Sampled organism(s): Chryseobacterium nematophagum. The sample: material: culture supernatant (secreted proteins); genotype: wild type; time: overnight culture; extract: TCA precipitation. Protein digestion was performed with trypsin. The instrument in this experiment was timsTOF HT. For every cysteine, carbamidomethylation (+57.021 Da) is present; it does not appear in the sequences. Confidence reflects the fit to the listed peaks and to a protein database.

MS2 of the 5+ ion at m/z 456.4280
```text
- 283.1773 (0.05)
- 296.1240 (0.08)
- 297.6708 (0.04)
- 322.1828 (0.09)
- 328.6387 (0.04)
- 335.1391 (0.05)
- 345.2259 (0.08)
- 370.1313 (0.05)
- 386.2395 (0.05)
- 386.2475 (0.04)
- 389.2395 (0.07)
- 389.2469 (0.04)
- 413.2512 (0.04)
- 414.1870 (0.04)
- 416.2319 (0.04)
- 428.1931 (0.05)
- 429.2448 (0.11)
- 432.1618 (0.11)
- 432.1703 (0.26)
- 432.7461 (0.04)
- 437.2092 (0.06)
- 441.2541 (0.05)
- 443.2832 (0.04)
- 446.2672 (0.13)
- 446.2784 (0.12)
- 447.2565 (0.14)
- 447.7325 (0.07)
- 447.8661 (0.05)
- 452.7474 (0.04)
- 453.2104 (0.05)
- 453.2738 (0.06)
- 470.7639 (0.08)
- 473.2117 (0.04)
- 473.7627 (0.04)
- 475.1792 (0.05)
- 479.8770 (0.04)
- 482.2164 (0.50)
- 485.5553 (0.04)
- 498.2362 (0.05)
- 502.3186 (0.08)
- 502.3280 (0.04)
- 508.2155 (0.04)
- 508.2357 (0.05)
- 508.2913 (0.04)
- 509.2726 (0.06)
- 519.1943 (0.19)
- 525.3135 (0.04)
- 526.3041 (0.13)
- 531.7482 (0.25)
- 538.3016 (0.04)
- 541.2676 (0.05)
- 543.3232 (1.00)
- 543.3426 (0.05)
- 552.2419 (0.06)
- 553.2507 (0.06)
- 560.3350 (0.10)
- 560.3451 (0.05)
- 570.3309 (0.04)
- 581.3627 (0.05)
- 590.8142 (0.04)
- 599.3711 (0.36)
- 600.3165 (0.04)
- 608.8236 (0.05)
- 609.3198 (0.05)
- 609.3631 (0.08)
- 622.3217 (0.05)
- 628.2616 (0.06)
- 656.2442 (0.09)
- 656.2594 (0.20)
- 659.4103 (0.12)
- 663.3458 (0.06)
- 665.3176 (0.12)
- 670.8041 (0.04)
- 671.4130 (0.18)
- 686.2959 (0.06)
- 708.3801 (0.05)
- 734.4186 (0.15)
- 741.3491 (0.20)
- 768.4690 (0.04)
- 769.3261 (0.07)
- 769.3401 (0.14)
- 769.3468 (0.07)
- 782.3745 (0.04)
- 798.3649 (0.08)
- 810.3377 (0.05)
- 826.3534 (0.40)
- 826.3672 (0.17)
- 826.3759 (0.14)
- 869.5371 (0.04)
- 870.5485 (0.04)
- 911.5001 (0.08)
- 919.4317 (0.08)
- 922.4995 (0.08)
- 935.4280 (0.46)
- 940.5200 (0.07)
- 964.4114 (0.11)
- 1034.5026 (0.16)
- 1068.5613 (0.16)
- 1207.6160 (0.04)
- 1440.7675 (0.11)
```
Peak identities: 283.1773: GPK internal, 345.2259: y3, 413.2512: y8++, 429.2448: y4-NH3, 432.1618: b3, 446.2672: y4, 453.2104: DSHL internal, 470.7639: y9++, 473.2117: b8-H2O++, 482.2164: b8++, 519.1943: b4, 525.3135: y5-H2O, 526.3041: y5-NH3, 531.7482: b9++, 543.3232: y5, 600.3165: y11-NH3++, 608.8236: y11++, 609.3198: y11++ isotope, 628.2616: a5, 656.2594: b5, 671.4130: y6, 741.3491: a6, 768.4690: y7, 769.3401: b6, 798.3649: a7, 826.3672: b7, 922.4995: y9-H2O, 940.5200: y9
Possible sequences:
1. RCDSHLGHVFEDGPKPTGLR 0.99
Modifications: only the fixed ones | Monoisotopic mass: 2277.1073 Da | Matched intensity: 41% | Backbone bonds with an ion: 14 of 19 | Protein: peptide-methionine (R)-S-oxide reductase (msrB, A0A3M7LDZ4) | Position in protein: 113-132 | Neutral mass: 2277.104 Da | Residues whose order the peaks leave open: R1-D3, F10-E11, G18-R20